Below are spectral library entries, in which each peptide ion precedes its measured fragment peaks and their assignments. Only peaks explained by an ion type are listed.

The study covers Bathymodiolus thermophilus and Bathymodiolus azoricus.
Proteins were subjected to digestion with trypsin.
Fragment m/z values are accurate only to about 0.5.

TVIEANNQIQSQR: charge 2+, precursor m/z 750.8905
303.32 = 6 [y2]
314.36 = 8 [b3]
390.27 = 70 [y3]
391.37 = 6 [y3 M+1]
425.32 = 4 [b4-H2O]
443.36 = 20 [b4]
486.43 = 6 [a5]
500.28 = 7 [y4-H2O]
501.23 = 9 [y4-NH3]
514.35 = 6 [b5]
518.23 = 100 [y4]
519.21 = 8 [y4 M+1]
594.47 = 19 [y10 2+]
610.37 = 7 [b6-H2O]
611.24 = 12 [b6-NH3]
631.35 = 35 [y5]
632.48 = 13 [y5 M+1]
642.11 = 23 [y11-H2O 2+]
651.00 = 88 [y11 2+]
714.47 = 4 [a7]
724.56 = 9 [b7-H2O]
725.50 = 16 [b7-NH3]
726.33 = 4 [b7-NH3 M+1]
741.60 = 38 [prec-H2O 2+]
759.38 = 16 [y6]
760.41 = 6 [y6 M+1]
852.45 = 8 [b8-H2O]
853.45 = 21 [b8-NH3]
854.51 = 5 [b8-NH3 M+1]
870.49 = 11 [b8]
873.59 = 22 [y7]
965.50 = 10 [b9-H2O]
966.45 = 25 [b9-NH3]
967.52 = 8 [b9-NH3 M+1]
970.58 = 4 [y8-NH3]
983.47 = 34 [b9]
984.48 = 8 [b9 M+1]
987.56 = 44 [y8]
988.59 = 22 [y8 M+1]
1058.62 = 37 [y9]
1059.58 = 17 [y9 M+1]
1093.64 = 7 [b10-H2O]
1094.55 = 30 [b10-NH3]
1095.47 = 9 [b10-NH3 M+1]
1111.54 = 40 [b10]
1112.63 = 14 [b10 M+1]
1187.64 = 18 [y10]
1198.73 = 6 [b11]
1283.64 = 5 [y11-NH3]
1300.80 = 6 [y11]
1308.66 = 5 [b12-H2O]
1309.73 = 6 [b12-NH3]
1326.78 = 7 [b12]
Probability correct: 0.99